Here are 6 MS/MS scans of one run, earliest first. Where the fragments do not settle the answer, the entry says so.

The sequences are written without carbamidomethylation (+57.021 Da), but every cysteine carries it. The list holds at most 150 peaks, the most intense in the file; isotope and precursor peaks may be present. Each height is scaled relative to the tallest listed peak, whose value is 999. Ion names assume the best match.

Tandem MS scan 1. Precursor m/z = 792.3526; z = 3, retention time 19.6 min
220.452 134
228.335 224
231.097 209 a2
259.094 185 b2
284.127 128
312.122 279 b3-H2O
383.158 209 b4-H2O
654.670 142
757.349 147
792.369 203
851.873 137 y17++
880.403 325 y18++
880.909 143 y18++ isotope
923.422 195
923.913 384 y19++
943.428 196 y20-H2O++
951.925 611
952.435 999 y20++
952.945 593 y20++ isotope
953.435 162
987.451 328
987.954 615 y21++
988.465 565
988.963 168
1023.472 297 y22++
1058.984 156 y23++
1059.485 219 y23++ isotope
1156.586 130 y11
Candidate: EEAAAGSGSTGEGDGKAAATEHSQ(deam)R
Match confidence: 70%

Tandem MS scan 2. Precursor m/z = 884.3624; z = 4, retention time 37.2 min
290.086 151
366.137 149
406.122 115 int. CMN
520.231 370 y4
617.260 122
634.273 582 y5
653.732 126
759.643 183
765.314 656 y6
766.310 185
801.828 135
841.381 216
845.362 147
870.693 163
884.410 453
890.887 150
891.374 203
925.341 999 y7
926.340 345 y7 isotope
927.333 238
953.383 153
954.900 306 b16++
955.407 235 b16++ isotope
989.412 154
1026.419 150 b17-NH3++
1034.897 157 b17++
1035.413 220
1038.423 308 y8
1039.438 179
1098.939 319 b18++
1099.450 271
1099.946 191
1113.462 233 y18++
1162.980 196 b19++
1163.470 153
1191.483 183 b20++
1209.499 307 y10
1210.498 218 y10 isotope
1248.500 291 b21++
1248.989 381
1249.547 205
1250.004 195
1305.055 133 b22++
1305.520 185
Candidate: GYSPTPDHRHCQDIDECQQGNLCMNGQCR with an M+1 precursor
Match confidence: 90%
Calculated mass: 3532.4184 Da; From protein: Latent-transforming growth factor beta-binding protein 1 (Ltbp1, Q8CG19)

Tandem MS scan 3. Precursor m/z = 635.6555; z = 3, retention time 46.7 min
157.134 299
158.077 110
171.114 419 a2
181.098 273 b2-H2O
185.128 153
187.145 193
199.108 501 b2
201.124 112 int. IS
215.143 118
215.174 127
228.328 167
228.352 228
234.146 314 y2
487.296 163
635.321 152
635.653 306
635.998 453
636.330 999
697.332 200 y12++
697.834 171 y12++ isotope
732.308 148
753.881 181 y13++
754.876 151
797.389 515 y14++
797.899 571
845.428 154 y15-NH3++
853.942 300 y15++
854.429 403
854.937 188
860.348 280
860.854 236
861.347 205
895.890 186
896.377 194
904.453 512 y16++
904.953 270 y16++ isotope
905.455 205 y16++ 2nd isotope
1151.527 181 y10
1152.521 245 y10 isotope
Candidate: PTISINKTDGCHAYLSK
Match confidence: 90%
Calculated mass: 1903.9462 Da; From protein: Adenylyl cyclase-associated protein 1 (Cap1, P40124)

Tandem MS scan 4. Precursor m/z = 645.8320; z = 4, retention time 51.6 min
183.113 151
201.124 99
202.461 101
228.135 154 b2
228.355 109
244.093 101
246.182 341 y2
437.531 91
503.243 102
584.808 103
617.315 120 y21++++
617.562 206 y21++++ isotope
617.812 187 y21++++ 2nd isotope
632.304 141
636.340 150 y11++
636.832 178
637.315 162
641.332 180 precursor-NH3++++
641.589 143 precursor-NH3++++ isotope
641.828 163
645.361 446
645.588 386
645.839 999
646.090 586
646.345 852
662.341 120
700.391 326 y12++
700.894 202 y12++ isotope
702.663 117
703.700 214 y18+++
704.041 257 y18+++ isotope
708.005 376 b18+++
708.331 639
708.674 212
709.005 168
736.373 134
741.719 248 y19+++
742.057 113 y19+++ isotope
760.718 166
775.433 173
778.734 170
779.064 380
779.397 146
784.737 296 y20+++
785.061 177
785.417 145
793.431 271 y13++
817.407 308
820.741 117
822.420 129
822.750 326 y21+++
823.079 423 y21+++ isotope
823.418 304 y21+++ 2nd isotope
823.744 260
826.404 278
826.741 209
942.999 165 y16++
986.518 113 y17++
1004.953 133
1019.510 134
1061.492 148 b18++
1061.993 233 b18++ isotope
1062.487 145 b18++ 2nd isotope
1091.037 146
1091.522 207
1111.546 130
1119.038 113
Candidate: LNENHSGELWKGRWQGNDIVVK with an M+1 precursor
Match confidence: 90%
Competing matches: LNEN(deam)HSGELWKGRWQGNDIVVK - 10%
Calculated mass: 2578.3041 Da; From protein: Scaffold protein ILK (Ilk, O55222)

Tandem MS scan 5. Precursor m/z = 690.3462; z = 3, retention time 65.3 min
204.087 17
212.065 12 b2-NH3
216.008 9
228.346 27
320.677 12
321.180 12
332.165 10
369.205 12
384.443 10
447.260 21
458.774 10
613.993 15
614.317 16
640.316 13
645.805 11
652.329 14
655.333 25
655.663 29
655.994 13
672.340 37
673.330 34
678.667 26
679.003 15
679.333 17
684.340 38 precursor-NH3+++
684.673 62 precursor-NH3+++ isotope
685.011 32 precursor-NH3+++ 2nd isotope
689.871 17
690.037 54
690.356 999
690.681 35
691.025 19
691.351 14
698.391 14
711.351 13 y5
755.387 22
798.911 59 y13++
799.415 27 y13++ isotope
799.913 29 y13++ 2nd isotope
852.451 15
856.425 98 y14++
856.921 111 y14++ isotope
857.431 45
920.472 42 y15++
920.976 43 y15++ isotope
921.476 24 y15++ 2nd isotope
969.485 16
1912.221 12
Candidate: NNKDSNSLTRNIMEYLR with an M+1 precursor
Match confidence: 90%
Calculated mass: 2067.0167 Da; From protein: Fibrinogen alpha chain (Fga, E9PV24)

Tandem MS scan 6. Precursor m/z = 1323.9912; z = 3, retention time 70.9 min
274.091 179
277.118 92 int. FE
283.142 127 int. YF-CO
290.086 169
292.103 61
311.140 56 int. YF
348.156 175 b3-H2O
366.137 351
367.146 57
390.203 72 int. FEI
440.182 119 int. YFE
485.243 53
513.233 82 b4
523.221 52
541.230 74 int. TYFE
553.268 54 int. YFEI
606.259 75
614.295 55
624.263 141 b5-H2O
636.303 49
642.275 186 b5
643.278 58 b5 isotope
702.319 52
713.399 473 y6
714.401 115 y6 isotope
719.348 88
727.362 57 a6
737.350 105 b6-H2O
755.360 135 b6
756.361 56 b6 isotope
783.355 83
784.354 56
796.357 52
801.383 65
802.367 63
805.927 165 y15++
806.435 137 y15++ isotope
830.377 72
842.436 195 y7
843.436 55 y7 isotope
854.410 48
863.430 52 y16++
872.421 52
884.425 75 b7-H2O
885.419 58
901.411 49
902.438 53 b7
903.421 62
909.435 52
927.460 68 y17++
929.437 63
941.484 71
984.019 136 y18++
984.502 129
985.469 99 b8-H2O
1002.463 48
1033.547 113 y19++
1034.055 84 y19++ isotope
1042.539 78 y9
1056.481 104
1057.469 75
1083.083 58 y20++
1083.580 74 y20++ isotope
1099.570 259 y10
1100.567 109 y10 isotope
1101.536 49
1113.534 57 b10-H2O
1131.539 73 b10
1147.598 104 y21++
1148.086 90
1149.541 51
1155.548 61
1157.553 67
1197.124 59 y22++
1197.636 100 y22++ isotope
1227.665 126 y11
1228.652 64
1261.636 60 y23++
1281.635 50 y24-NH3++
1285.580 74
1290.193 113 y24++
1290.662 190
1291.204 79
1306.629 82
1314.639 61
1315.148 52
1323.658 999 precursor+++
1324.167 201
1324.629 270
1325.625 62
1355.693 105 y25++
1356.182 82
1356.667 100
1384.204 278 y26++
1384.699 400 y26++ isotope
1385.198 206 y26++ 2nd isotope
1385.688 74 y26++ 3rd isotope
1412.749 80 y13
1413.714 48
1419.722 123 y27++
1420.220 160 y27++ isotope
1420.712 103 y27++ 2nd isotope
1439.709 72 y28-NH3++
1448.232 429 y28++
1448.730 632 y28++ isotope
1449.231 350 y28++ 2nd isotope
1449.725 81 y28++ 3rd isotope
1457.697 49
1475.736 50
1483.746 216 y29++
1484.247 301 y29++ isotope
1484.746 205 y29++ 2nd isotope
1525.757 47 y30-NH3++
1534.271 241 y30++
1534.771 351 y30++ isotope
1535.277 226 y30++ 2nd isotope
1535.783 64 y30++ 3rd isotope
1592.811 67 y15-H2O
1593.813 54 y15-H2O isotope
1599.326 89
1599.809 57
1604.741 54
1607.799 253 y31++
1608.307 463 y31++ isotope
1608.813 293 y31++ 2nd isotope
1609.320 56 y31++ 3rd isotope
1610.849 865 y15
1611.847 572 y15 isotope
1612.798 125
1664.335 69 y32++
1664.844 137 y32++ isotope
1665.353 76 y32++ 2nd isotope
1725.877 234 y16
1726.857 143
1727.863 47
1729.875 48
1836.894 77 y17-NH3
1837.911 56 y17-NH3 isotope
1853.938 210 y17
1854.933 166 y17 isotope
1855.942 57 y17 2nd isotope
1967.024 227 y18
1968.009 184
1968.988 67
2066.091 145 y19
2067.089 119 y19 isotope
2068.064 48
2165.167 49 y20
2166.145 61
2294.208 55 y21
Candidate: TTYFEIFTAGAGMGEVEVVIQDPTGQKGTVEPQLEAR with an M+1 precursor
Match confidence: 99%
Calculated mass: 3967.9513 Da; From protein: Filamin-A (Flna, Q8BTM8)

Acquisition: The sample was taken from Mus musculus. The study checks by N-glycoproteomics whether knocking out Fut8, the enzyme that adds core fucose, removes core fucosylation from mouse platelet proteins. Platelet lysates from healthy wild-type mice (n = 3) and Fut8 knockout mice (n = 3) were compared. Sample details: material: platelet lysate; extract: HILIC glycopeptide enrichment of tryptic peptides. Digestion was done with trypsin. The instrument was Orbitrap Exploris 480, and the fragmentation method was HCD.